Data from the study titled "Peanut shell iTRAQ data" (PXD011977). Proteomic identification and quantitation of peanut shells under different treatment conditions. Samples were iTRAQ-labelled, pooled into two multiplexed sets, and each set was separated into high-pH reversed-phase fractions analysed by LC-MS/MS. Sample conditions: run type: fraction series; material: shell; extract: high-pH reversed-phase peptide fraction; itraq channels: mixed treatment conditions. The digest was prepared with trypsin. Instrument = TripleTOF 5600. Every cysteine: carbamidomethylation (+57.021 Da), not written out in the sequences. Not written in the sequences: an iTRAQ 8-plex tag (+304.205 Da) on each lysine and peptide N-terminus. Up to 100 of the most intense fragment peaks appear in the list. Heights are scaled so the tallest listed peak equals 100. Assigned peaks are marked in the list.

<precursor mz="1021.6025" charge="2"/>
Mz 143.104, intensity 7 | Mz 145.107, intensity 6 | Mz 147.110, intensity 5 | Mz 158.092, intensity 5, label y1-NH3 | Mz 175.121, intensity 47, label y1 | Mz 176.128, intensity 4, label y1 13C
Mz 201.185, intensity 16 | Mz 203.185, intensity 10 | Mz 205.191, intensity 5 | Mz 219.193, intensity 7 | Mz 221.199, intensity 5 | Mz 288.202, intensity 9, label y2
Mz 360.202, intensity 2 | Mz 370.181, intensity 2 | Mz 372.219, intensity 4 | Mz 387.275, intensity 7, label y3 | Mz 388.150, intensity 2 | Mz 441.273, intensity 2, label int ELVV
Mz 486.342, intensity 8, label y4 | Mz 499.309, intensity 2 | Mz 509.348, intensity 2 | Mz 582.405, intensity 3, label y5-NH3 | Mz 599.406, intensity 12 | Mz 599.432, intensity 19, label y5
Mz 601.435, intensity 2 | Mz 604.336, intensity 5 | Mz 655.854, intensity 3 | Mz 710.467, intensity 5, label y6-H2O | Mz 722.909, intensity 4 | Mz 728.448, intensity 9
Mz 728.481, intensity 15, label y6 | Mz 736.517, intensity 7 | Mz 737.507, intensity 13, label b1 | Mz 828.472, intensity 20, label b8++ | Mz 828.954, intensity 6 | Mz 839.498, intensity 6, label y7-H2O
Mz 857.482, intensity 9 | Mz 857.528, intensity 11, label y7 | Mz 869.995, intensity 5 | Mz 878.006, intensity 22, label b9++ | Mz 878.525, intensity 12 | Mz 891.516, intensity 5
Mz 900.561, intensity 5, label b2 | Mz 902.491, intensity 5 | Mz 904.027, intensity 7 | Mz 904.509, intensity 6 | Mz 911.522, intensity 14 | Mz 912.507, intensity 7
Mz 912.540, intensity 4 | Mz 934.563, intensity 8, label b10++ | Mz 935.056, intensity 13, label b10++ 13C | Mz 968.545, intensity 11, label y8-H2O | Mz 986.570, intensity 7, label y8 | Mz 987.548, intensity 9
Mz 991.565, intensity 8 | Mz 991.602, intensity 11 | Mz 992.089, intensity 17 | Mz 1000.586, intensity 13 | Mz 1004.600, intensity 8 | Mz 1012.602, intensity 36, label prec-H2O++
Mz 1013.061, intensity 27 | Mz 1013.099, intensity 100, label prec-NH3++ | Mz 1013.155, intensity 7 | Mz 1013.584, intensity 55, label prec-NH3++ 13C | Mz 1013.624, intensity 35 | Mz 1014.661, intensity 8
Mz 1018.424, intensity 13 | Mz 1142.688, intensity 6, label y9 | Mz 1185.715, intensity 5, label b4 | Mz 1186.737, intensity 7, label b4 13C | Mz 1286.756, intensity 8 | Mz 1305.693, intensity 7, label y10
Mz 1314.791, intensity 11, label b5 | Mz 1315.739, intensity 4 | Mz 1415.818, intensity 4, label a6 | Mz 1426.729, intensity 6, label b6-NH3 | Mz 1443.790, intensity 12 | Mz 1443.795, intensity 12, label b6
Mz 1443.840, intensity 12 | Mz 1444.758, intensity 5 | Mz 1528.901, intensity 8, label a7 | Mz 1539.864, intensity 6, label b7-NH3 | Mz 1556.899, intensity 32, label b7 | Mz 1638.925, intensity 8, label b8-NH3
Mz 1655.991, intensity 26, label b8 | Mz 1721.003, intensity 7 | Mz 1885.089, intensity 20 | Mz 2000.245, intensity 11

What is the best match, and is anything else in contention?
KYREEELVVLR
Estimated probability: 99%
Other contenders: none close